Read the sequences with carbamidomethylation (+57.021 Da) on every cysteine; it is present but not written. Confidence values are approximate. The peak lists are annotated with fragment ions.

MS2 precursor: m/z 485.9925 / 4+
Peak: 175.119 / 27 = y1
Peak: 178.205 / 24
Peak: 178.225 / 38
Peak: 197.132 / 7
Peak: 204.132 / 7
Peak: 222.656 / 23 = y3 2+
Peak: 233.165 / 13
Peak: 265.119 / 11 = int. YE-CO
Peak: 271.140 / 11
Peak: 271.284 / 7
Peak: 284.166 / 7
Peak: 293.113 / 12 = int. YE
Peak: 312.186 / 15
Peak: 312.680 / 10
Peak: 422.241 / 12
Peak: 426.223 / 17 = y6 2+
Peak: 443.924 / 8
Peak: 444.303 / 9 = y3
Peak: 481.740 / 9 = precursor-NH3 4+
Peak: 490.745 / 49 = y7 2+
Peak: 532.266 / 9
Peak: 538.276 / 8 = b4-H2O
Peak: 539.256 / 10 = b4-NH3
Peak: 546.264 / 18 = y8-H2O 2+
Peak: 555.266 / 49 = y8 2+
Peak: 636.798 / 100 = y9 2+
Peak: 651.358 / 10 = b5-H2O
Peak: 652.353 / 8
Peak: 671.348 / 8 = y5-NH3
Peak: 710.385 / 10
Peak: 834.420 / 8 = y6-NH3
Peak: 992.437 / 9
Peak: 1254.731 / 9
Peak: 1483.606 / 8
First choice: QK[GG]QGIYEEYEDIRR
P(correct): 90%
Formula: C83H129N25O29; Calculated monoisotopic mass: 1939.9388 Da; Mass error: +1.1 ppm; Intensity explained: 63%; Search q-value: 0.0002; Organism: Homo sapiens; Measured neutral mass: 1939.941 Da; Order not shown by the fragments: Q1-I5, Y9-D11, I12-R13

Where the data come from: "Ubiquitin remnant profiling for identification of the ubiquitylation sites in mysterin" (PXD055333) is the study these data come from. The sample was sourced from Homo sapiens. The sample: strain: HEK293T; material: cells; genotype: mysterin RING finger mutant (H4014N) overexpression; extract: K-ε-GG ubiquitin remnant peptide enrichment. The proteins were cleaved with trypsin. Acquisition: HCD on Orbitrap Fusion Lumos.